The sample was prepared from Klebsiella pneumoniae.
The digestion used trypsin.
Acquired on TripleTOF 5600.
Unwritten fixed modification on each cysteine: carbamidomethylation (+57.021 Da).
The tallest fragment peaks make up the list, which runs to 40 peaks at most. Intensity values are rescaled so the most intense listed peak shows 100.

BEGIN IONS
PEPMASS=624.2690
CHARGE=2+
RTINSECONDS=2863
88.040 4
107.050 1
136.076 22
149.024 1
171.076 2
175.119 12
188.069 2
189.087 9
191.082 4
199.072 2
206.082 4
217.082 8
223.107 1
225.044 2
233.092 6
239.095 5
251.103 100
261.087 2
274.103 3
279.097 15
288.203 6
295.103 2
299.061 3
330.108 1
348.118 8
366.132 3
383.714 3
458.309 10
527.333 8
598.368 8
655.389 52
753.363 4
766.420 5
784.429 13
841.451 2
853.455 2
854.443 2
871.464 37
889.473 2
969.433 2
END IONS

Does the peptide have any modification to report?
Yes. Reportable: phosphorylation on S7.

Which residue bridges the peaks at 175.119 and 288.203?
Delta = 113.084; match: leucine or isoleucine (L/I) (residue mass 113.084).

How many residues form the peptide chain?
11 residues in total.

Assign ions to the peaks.
175.119 (y1), 288.203 (y2), 458.309 (y4), 753.363 (y7), 969.433 (y9), 279.097 (b2), 366.132 (b3), 527.333 (y5-H3PO4), 598.368 (y6-H3PO4), 655.389 (y7-H3PO4), 784.429 (y8-H3PO4), 871.464 (y9-H3PO4), 261.087 (b2-H2O), 348.118 (b3-H2O), 88.040 (a1), 251.103 (a2), 189.087 (internal SE-CO), 199.072 (internal SE-H2O), 217.082 (internal SE), 274.103 (internal SEG), 136.076 (imm(Y))

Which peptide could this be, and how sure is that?
DYSEGAS(ph)GLLR [firm, 99%]

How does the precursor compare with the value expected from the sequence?
The expected m/z is 624.2688, making the error +0.3 ppm.

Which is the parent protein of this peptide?
Z-ring associated protein G (FZ928_23910, A0A5C2LNC0), residues 116 to 126; number of other genes with the same peptide: 1.